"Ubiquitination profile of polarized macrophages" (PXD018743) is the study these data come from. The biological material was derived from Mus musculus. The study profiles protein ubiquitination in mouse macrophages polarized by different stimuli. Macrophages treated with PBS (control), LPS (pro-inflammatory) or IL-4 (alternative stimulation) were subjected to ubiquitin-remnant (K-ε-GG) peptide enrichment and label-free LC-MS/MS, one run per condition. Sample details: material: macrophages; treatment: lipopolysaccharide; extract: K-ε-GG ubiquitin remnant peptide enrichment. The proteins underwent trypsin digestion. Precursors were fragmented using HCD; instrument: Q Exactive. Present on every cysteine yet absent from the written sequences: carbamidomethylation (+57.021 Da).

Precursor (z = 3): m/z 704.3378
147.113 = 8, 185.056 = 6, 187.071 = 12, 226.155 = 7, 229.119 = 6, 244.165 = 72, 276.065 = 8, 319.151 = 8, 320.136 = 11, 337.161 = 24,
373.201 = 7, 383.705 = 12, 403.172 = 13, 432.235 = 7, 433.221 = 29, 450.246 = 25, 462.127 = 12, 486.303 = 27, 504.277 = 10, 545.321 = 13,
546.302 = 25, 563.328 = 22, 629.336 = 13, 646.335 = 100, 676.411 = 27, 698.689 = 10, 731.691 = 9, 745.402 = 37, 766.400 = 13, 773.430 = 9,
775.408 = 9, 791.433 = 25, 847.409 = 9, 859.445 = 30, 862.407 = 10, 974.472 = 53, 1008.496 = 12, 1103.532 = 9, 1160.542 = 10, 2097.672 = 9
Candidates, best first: {"QAHILLDCGEDNVCK(gg)PK": "confident, 99%"}
Mods: a diglycine remnant of ubiquitin on K15
Chemical formula: C87H143N27O30S2
Theoretical neutral mass: 2109.9936 Da
Protein: Integrin alpha-V (Itgav, P43406)
Protein's organism: Mus musculus
Precursor neutral mass: 2109.992 Da
Order taken from the database: Q1-H3
Assigned peaks: {"147.113": "y1+ +K", "244.165": "y2+ +P", "486.303": "y3+ +K(gg)", "646.335": "y4+ +C", "745.402": "y5+ +V", "373.201": "y5++", "859.445": "y6+ +N", "974.472": "y7+ +D", "1160.542": "y9+ +GE", "337.161": "b3+ +QAH", "450.246": "b4+ +I", "563.328": "b5+ +L", "676.411": "b6+ +L", "791.433": "b7+ +D", "1008.496": "b9+ +CG", "226.155": "y2-H2O+", "319.151": "b3-H2O+", "320.136": "b3-NH3+", "432.235": "b4-H2O+", "433.221": "b4-NH3+", "545.321": "b5-H2O+", "546.302": "b5-NH3+", "773.430": "b7-H2O+", "187.071": "int GE", "229.119": "int LD", "276.065": "int DC", "462.127": "int DCGE"}